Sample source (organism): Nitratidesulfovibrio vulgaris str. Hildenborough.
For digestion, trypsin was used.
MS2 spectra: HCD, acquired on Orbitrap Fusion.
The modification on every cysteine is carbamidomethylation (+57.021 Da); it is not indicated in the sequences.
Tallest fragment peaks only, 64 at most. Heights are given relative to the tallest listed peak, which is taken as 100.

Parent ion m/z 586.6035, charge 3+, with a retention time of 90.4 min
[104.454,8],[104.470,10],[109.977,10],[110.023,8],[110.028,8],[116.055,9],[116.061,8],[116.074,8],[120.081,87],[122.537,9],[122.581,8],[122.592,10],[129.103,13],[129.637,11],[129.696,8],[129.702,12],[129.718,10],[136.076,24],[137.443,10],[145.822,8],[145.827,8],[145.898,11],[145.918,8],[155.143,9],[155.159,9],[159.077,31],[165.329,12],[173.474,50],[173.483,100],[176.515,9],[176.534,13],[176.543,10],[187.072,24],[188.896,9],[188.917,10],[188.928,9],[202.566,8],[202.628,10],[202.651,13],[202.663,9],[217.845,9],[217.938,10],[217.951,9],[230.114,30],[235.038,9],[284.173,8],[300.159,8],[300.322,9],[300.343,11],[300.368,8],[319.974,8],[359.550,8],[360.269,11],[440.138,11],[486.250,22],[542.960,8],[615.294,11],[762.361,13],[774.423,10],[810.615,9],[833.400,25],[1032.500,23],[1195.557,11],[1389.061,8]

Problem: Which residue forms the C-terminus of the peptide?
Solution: K, lysine.

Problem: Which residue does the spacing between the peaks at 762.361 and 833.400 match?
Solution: A difference of 71.039 is observed; it matches alanine (A), residue mass 71.037.

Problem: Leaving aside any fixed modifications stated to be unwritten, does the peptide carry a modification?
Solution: None to report.

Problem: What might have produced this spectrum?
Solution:
1. DAFTQYAQAFEAMHK | 99%

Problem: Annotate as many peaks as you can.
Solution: y2 at 284.173 | y4 at 486.250 | y5 at 615.294 | y6 at 762.361 | y7 at 833.400 | y9 at 1032.500 | y10 at 1195.557 | b2 at 187.072 | y1-H2O at 129.103 | a2 at 159.077 | F immonium at 120.081 | Y immonium at 136.076

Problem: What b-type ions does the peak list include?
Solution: b2.